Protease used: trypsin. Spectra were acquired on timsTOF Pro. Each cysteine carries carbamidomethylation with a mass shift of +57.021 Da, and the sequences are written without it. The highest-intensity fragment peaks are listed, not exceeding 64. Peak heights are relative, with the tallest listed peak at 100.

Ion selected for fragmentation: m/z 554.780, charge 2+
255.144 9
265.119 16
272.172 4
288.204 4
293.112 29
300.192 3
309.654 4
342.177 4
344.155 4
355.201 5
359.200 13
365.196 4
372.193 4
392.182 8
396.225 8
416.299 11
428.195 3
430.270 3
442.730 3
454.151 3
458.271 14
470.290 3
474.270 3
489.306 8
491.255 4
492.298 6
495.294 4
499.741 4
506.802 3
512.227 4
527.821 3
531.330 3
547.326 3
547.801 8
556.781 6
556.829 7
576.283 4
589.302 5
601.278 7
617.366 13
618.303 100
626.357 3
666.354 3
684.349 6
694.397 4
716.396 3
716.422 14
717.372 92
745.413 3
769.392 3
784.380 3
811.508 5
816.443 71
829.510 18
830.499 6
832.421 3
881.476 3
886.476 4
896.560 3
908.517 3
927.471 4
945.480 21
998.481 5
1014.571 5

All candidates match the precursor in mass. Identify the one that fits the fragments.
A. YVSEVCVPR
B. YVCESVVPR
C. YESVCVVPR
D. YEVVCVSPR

YEVVCVSPR, option D. The counts of b and y ions that match are 2 for A, 2 for B, 4 for C and 11 for D.

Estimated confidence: 99%
Fragment ions: 255.144 = y2-17, 265.119 = a2, 272.172 = y2, 293.112 = b2, 309.654 = y5^2, 342.177 = y3-17, 359.200 = y3, 392.182 = b3, 458.271 = y4, 491.255 = b4, 601.278 = y5-17, 618.303 = y5, 717.372 = y6, 816.443 = y7, 927.471 = y8-18, 945.480 = y8